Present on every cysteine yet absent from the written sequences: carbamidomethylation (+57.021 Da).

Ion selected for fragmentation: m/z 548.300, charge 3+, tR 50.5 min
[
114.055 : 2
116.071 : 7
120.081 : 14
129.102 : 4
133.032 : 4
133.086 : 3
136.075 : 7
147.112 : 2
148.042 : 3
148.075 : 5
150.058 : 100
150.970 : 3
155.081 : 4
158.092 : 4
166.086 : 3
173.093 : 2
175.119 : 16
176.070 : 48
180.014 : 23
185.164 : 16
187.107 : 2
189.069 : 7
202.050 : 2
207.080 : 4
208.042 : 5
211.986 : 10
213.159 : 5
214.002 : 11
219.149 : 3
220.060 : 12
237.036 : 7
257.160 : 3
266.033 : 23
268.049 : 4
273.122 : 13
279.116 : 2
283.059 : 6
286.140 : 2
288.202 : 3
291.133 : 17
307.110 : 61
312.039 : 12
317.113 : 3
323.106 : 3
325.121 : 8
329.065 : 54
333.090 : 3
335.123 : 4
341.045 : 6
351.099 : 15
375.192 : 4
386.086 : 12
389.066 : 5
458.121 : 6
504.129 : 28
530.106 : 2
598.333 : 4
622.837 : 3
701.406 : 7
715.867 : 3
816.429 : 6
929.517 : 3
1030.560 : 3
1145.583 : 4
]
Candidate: LVADVDTLDHLYLR
Confidence in the match: fairly high
Runners-up: nothing close
Modifications: none
Calculated monoisotopic mass: 1641.8726 Da
Explained intensity: 12%
Measured neutral mass: 1641.878 Da
Residues the ladder does not order: L1-V2, A3-D4, H10-Y12
Assignments:
185.164 → a2
175.119 → y1
136.075 → imm. Y
701.406 → y5
816.429 → y6
213.159 → b2
158.092 → y1-NH3
1145.583 → y9
288.202 → y2
929.517 → y7
1030.560 → y8
715.867 → y12²⁺
622.837 → y10²⁺

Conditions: The peptides result from digestion with trypsin. Setup: Q Exactive, HCD.